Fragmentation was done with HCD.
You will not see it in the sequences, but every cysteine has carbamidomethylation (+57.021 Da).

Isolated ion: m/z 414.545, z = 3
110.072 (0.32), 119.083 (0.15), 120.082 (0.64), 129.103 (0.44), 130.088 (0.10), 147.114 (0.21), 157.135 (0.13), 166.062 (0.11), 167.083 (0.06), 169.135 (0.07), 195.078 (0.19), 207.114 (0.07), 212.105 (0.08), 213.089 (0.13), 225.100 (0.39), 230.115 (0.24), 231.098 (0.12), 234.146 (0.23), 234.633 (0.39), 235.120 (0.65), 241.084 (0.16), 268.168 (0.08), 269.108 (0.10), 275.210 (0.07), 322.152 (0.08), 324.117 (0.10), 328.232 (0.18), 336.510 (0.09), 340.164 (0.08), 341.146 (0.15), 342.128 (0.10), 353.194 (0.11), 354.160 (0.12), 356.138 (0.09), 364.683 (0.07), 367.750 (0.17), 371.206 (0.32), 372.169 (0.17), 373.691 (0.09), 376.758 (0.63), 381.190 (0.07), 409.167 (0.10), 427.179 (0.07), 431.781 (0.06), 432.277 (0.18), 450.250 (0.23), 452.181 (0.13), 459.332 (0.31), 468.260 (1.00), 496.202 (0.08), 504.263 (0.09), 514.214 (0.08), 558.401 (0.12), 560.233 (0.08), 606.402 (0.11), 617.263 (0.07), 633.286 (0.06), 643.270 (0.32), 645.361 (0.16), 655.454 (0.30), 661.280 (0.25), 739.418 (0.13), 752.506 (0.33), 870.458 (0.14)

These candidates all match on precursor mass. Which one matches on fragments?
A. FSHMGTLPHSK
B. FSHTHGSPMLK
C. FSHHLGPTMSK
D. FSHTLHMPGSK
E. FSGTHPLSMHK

Option A.

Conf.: almost certain, 99%
Ion assignments: 110.072 -> H immonium, 120.082 -> F immonium, 129.103 -> y1-H2O+, 130.088 -> y1-NH3+, 147.114 -> y1+, 207.114 -> a2+, 225.100 -> internal-SH, 234.146 -> y2+, 234.633 -> y4++, 235.120 -> internal-PH, 269.108 -> internal-HM, 322.152 -> internal-PHS, 336.510 -> y9+++, 353.194 -> y3-H2O+, 354.160 -> b3-H2O+, 356.138 -> internal-SHM, 371.206 -> y3+, 372.169 -> b3+, 427.179 -> internal-HMGT, 450.250 -> y4-H2O+, 468.260 -> y4+, 504.263 -> y9++, 560.233 -> b5+, 633.286 -> a6+, 643.270 -> b6-H2O+, 661.280 -> b6+, 739.418 -> y7+, 870.458 -> y8+